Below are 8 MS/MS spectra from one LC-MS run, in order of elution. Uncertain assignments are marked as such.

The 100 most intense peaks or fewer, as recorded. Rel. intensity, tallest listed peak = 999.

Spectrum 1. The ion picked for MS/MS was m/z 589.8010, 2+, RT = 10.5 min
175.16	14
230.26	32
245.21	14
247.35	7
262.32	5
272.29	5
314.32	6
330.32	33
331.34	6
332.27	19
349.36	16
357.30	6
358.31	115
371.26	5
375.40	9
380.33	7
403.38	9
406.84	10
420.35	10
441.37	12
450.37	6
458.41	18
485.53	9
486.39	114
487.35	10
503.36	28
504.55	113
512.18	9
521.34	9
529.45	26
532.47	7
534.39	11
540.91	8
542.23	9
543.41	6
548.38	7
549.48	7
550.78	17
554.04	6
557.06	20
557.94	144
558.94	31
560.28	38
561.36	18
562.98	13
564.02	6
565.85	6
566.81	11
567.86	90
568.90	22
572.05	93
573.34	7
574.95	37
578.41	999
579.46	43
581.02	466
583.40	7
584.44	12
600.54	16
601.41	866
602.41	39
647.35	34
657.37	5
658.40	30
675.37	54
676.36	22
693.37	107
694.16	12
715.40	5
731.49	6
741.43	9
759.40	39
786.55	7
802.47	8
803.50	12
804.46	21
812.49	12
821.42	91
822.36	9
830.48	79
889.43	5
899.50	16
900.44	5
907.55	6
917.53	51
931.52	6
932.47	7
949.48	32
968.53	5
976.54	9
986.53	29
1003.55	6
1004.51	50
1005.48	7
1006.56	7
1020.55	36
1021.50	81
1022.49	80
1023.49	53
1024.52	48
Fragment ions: 578.41: y6; 693.37: y7; 821.42: y8; 358.31: b1; 486.39: b2; 601.41: b3; 658.40: b4; 759.40: b5; 830.48: b6; 917.53: b7; 1004.51: b8; 503.36: y5-H2O; 560.28: y6-H2O; 675.37: y7-H2O; 804.46: y8-NH3; 986.53: b8-H2O; 330.32: a1; 581.02: p-H2O 2+; 487.35: b2 13C; 579.46: y6 13C; 602.41: b3 13C; 822.36: y8 13C; 1005.48: b8 13C
Proposed peptide: [TMT6plex]-QQN[Deamidated]GTASSR (secure, 99%)

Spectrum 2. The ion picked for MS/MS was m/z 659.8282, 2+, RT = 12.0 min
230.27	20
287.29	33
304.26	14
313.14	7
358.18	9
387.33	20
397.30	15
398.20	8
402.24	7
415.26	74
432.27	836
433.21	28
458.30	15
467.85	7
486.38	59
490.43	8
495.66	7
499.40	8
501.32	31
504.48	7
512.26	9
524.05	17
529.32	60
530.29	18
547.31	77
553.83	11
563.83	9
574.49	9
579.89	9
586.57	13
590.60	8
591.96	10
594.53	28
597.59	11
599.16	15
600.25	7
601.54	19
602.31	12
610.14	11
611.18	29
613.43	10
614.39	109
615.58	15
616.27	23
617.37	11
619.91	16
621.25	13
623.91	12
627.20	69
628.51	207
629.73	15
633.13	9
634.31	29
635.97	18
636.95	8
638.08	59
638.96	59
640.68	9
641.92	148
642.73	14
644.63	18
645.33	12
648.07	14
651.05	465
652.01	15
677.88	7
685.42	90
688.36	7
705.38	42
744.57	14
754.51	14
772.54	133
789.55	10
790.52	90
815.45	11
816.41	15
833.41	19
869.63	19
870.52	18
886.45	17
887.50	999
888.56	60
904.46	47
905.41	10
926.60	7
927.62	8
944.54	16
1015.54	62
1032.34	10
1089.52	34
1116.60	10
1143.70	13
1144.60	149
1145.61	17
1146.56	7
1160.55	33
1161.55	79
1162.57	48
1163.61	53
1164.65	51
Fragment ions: 432.27: y4; 547.31: y5; 634.31: y6; 705.38: y7; 904.46: y9; 287.29: b1; 486.38: b3; 614.39: b4; 685.42: b5; 772.54: b6; 887.50: b7; 1144.60: b10; 529.32: y5-H2O; 616.27: y6-H2O; 387.33: a2; 651.05: p-H2O 2+; 433.21: y4 13C; 615.58: b4 13C; 617.37: y6-H2O 13C; 888.56: b7 13C; 905.41: y9 13C; 1145.61: b10 13C
Proposed peptide: [TMT6plex]-GQAQASN[Deamidated]GAER (secure, 99%)

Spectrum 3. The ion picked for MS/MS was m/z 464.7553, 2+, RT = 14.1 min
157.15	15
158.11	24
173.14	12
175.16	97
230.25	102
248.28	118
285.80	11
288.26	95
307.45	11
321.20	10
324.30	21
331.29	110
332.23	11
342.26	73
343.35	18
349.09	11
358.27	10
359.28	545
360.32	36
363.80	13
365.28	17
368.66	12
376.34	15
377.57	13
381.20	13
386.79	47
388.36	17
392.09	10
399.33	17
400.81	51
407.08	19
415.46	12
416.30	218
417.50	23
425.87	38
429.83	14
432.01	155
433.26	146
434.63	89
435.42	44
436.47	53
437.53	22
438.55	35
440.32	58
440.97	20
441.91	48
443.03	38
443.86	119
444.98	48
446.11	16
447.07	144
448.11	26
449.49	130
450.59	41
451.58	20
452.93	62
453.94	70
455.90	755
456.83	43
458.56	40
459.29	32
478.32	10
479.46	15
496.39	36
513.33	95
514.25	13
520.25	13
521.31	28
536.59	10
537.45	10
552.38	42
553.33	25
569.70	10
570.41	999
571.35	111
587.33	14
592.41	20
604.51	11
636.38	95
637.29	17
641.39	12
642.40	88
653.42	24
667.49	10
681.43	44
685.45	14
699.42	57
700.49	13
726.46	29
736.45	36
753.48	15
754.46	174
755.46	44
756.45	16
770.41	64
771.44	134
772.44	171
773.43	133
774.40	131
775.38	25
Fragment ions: 175.16: y1; 359.28: y3; 416.30: y4; 513.33: b3; 570.41: b4; 754.46: b6; 158.11: y1-NH3; 342.26: y3-NH3; 552.38: b4-H2O; 736.45: b6-H2O; 726.46: a6; 455.90: p-H2O 2+; 360.32: y3 13C; 417.50: y4 13C; 514.25: b3 13C; 571.35: b4 13C; 755.46: b6 13C
Proposed peptide: [TMT6plex]-DPAGPSR (uncertain, 45%); [TMT6plex]-Q[Deamidated]GPGPSR (outside chance, 10%)
The fragments do not clearly separate these candidates.

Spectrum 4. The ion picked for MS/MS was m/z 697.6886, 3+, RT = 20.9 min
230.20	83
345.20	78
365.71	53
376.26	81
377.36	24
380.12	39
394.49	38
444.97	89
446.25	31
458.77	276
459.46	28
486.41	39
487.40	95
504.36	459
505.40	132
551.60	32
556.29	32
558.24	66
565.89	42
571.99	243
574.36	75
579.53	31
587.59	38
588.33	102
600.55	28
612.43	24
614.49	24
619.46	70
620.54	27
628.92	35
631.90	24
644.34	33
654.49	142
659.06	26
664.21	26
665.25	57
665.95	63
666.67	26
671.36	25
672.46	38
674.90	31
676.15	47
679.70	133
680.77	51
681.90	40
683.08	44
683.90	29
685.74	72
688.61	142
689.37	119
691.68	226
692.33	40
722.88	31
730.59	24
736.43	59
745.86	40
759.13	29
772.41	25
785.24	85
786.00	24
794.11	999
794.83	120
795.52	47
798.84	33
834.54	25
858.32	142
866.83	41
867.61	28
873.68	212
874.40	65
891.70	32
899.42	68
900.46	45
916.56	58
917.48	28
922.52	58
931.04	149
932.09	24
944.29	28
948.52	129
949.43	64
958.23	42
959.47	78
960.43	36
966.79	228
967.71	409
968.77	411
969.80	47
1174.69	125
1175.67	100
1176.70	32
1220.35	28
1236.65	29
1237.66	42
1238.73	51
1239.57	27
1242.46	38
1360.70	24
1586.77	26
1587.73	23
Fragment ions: 376.26: y1; 504.36: y2; 619.46: y3; 834.54: y5; 948.52: y7; 1174.69: y9; 1360.70: y11; 759.13: y12 2+; 873.68: y14 2+; 345.20: b1; 574.36: b3; 916.56: b6; 458.77: b6 2+; 571.99: b8 2+; 600.55: b9 2+; 628.92: b10 2+; 736.43: b12 2+; 1586.77: b13; 794.11: b13 2+; 858.32: b14 2+; 487.40: y2-NH3; 556.29: b3-H2O; 899.42: b6-NH3; 785.24: b13-H2O 2+ or b13-NH3 2+; 691.68: p-H2O 3+; 377.36: y1 13C; 505.40: y2 13C; 620.54: y3 13C; 900.46: b6-NH3 13C; 917.48: b6 13C; 949.43: y7 13C; 1175.67: y9 13C; 1587.73: b13 13C
Proposed peptide: [TMT6plex]-DTQRGEPEGGSQDQK[TMT6plex] selected as M+1 (secure, 99%)

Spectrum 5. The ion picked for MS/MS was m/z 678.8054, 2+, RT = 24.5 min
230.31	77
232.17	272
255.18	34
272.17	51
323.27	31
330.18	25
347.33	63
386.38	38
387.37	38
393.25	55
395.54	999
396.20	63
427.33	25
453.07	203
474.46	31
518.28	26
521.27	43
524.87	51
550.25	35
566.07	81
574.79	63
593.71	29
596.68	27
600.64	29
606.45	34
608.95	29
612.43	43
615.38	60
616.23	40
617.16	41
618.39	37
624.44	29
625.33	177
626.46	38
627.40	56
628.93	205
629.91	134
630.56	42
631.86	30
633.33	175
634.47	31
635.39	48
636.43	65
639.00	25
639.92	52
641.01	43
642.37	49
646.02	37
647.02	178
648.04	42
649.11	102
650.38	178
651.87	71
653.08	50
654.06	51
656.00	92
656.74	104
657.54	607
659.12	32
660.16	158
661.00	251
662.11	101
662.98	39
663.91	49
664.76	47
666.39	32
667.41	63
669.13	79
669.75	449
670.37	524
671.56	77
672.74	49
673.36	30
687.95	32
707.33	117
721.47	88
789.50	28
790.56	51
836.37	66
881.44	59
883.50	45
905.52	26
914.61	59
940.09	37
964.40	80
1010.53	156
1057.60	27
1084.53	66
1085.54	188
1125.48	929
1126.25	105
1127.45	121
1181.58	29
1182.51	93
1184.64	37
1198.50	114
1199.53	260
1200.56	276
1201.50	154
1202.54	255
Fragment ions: 232.17: y2; 347.33: y3; 707.33: y6; 836.37: y7; 964.40: y8; 393.25: b1; 521.27: b2; 650.38: b3; 721.47: b4; 881.44: b5; 1010.53: b6; 1125.48: b7; 1182.51: b8; 330.18: y3-NH3; 633.33: b3-NH3; 669.75: p-H2O 2+; 634.47: b3-NH3 13C
Proposed peptide: [TMT6plex]-YQEAC[Carbamidomethyl]EN[Deamidated]GR (secure, 99%)

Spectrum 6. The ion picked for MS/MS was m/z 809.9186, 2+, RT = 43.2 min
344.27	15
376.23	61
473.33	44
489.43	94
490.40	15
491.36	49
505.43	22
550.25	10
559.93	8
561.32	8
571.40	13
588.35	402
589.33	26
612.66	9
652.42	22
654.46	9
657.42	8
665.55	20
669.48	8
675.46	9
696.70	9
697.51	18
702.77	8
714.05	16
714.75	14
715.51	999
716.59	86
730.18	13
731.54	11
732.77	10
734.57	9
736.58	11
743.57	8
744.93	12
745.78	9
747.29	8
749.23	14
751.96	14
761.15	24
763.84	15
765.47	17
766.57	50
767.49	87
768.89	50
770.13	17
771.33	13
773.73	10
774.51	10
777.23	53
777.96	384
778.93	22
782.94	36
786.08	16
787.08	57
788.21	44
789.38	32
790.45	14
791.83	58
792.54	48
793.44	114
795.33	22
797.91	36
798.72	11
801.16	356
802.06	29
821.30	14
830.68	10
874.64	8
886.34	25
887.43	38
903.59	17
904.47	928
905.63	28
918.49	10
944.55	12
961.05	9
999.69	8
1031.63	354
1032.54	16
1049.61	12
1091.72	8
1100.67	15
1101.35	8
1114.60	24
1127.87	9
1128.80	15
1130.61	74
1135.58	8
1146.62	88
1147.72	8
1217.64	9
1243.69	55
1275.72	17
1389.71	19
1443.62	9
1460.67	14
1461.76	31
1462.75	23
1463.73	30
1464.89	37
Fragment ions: 376.23: y1; 489.43: y2; 715.51: y4; 1031.63: y7; 1146.62: y8; 473.33: b2; 588.35: b3; 789.38: b5; 904.47: b6; 1130.61: b8; 1243.69: b9; 887.43: b6-NH3; 801.16: p-H2O 2+; 490.40: y2 13C; 589.33: b3 13C; 716.59: y4 13C; 790.45: b5 13C; 905.63: b6 13C; 1032.54: y7 13C; 1147.72: y8 13C
Proposed peptide: [TMT6plex]-NEN[Deamidated]SNDPELK[TMT6plex] (secure, 99%)

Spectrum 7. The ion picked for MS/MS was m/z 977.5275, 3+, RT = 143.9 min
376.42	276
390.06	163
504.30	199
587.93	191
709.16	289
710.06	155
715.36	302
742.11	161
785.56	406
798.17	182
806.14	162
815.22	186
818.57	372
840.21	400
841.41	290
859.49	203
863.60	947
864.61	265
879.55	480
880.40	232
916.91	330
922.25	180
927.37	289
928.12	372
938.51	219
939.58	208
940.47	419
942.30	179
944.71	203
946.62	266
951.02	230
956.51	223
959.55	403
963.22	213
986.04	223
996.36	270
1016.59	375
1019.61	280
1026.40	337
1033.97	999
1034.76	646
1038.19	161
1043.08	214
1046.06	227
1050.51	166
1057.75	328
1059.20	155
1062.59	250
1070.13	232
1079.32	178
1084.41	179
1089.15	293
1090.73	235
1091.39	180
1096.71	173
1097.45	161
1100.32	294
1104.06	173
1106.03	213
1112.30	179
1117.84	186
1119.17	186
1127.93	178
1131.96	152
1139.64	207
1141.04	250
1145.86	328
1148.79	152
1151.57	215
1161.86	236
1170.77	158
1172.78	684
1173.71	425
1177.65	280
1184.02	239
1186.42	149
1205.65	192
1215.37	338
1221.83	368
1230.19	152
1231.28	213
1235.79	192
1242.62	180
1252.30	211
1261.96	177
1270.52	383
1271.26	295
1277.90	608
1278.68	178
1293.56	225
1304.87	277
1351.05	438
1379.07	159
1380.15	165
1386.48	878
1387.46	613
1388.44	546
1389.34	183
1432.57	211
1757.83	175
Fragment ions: 376.42: y1; 504.30: y3; 863.60: y6; 1172.78: y9; 946.62: y14 2+; 996.36: y15 2+; 1046.06: y16 2+; 1145.86: y18 2+; 1270.52: y20 2+; 390.06: b1; 1139.64: b8; 1757.83: b12; 879.55: b12 2+; 928.12: b13 2+; 1033.97: b15 2+; 1242.62: b19 2+; 1277.90: b20 2+; 864.61: y6 13C; 1173.71: y9 13C
Proposed peptide: [TMT6plex]-C[Carbamidomethyl]YSAEVVTLWYRPPDVLFGAK[TMT6plex] selected as M+1 (secure, 99%)

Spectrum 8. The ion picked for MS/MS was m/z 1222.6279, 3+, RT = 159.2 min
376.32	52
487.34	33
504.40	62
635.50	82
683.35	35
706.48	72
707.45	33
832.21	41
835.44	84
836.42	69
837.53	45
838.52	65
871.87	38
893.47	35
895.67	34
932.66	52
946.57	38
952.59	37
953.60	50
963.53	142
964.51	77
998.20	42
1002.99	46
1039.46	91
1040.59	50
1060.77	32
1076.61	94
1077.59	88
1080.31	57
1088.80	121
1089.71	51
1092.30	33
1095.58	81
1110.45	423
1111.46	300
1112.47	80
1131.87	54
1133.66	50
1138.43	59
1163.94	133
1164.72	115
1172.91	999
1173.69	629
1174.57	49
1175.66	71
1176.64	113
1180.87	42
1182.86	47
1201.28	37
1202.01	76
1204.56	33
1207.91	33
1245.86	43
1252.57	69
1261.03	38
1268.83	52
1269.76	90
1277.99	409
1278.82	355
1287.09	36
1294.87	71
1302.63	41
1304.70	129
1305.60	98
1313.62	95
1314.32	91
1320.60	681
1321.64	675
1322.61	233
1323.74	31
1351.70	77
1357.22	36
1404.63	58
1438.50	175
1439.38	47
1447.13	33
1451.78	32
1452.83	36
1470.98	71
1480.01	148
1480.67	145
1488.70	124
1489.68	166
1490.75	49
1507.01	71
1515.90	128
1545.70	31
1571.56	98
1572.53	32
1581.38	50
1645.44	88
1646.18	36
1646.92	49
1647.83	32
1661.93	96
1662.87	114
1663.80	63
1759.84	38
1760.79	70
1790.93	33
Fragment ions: 376.32: y1; 504.40: y2; 635.50: y3; 706.48: y4; 835.44: y5; 963.53: y6; 1076.61: y7; 1175.66: y8; 1304.70: y9; 1451.78: y10; 1661.93: y12; 1790.93: y13; 953.60: y14 2+; 1060.77: y16 2+; 1172.91: y19 2+; 1277.99: y21 2+; 1313.62: y22 2+; 1357.22: y23 2+; 1571.56: y27 2+; 1039.46: b7; 1110.45: b8; 1320.60: b10; 1488.70: b12; 1545.70: b13; 1646.92: b14; 1759.84: b15; 1351.70: b23 2+; 1480.01: b25 2+; 1515.90: b26 2+; 1581.38: b27 2+; 1645.44: b28 2+; 487.34: y2-NH3; 1302.63: b10-H2O; 707.45: y4 13C; 964.51: y6 13C; 1040.59: b7 13C; 1111.46: b8 13C; 1305.60: y9 13C; 1321.64: b10 13C; 1452.83: y10 13C; 1647.83: b14 13C; 1662.87: y12 13C
Proposed peptide: [TMT6plex]-MYPTDDSAPLPAGTLDQ[Deamidated]PLFEVIQEAMQK[TMT6plex] selected as M+1 (probable, 85%)

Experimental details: The sample analysed here came from Homo sapiens. Proteins were subjected to digestion with trypsin. Instrument used: Orbitrap Fusion Lumos. Fragmentation used: CID. Fragment tolerance: 0.5 m/z.